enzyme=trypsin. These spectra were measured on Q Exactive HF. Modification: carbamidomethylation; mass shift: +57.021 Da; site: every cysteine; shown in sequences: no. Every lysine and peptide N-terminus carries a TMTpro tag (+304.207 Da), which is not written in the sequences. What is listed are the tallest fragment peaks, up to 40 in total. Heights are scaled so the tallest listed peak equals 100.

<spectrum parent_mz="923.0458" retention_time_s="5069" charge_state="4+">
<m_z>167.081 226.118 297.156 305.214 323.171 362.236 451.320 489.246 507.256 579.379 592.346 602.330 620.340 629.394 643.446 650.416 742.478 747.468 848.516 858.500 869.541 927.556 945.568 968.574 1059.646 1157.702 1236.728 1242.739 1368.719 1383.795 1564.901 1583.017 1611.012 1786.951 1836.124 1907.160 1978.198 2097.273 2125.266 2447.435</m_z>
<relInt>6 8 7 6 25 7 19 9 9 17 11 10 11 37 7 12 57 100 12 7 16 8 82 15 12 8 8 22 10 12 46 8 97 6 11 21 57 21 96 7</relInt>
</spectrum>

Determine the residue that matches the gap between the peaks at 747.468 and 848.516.
Gap: 101.048 | Match: threonine (T) | Residue mass: 101.048

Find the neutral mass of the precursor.
(m/z − 1.00728) × 4 = 3688.154 Da.

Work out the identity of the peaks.
y(1) +K (451.320), y(2) +Q (579.379), y(3) +A (650.416), y(4) +P (747.468), y(5) +T (848.516), y(6) +P (945.568), y(9) +PSL (1242.739), y(12) +PPQ (1564.901), b(1) +G (362.236), b(4) +PAV (629.394), b(5) +L (742.478), b(7) +PE (968.574), b(10) +PLK (1611.012), b(12) +PQ (1836.124), b(13) +A (1907.160), b(14) +A (1978.198), b(15) +F (2125.266), b(18) +PPQ (2447.435), y(6)-18 (927.556), a(10) (1583.017), a(15) (2097.273), PQ internal (226.118), PQA internal (297.156), PPQ internal (323.171), PPQPS internal (507.256), PPQPSL internal (620.340), PLK internal (643.446), PEPLK internal (869.541), whole tag (305.214)

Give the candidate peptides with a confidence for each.
GPAVLPEPLKPQAAFPPQPSLPTPAQK
Confidence: 99%

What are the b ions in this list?
b1, b4, b5, b7, b10, b12, b13, b14, b15 and b18.

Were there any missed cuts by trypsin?
The peptide contains none.

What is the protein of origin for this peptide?
Synaptojanin-1 (Synj1, Q62910), residues 1230 to 1256.